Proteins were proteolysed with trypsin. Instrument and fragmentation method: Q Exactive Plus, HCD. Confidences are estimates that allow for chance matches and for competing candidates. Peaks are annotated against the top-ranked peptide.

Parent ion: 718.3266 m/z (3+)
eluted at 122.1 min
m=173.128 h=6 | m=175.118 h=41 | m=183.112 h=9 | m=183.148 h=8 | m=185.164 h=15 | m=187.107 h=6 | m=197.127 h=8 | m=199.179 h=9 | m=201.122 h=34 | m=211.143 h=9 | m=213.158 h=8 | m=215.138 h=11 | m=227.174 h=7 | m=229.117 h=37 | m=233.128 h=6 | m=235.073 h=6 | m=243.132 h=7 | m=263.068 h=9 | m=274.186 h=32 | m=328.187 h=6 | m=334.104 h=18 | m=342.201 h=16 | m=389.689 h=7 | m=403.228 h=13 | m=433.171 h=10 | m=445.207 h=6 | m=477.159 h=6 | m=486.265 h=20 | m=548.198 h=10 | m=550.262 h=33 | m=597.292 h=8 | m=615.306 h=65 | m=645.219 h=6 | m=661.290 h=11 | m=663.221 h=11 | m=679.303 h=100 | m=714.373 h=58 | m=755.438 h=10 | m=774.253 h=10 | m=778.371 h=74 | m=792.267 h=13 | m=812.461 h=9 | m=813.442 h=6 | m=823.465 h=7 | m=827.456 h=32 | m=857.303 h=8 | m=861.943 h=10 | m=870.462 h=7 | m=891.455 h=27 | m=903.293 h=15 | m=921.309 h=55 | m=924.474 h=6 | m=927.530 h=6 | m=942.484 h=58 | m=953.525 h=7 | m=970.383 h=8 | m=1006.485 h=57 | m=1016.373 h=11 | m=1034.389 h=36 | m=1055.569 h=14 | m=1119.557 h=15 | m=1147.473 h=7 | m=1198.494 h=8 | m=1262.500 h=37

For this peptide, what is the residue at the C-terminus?
R, arginine.

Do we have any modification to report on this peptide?
Yes. The peptide carries the following: oxidation on M15.

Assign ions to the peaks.
175.118 = y1 +R, 274.186 = y2 +V, 403.228 = y3 +E, 550.262 = y4 +M[Oxidation], 679.303 = y5 +E, 778.371 = y6 +V, 389.689 = y6(2+), 891.455 = y7 +L, 1006.485 = y8 +D, 1119.557 = y9 +L, 334.104 = b3 +SDM, 433.171 = b4 +V, 548.198 = b5 +D, 663.221 = b6 +D, 792.267 = b7 +E, 921.309 = b8 +E, 1034.389 = b9 +L, 1147.473 = b10 +L, 1262.500 = b11 +D, 486.265 = y4-64, 615.306 = y5-64, 661.290 = y5-18, 714.373 = y6-64, 827.456 = y7-64, 942.484 = y8-64, 1055.569 = y9-64, 645.219 = b6-18, 774.253 = b7-18, 903.293 = b8-18, 1016.373 = b9-18, 185.164 = int. LV-28, 199.179 = int. LL-28, 201.122 = int. LD-28, 213.158 = int. LV, 215.138 = int. EL-28, 227.174 = int. LL, 229.117 = int. LD, 243.132 = int. EL, 328.187 = int. DLV, 342.201 = int. LLD

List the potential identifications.
#1 SDMVDDEELLDLVEM[Oxidation]EVR, probability 0.99

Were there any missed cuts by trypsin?
Missed sites: 0.

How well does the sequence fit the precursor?
The calculated m/z is 718.3257, so the error is +1.3 ppm.

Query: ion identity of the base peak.
The m/z 679.303 peak is y5, meaning the last 5 residues (EMEVR), charge 1+.

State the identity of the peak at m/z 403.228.
m/z 403.228 is assigned as y3, that is, the last 3 residues (EVR), charge 1+.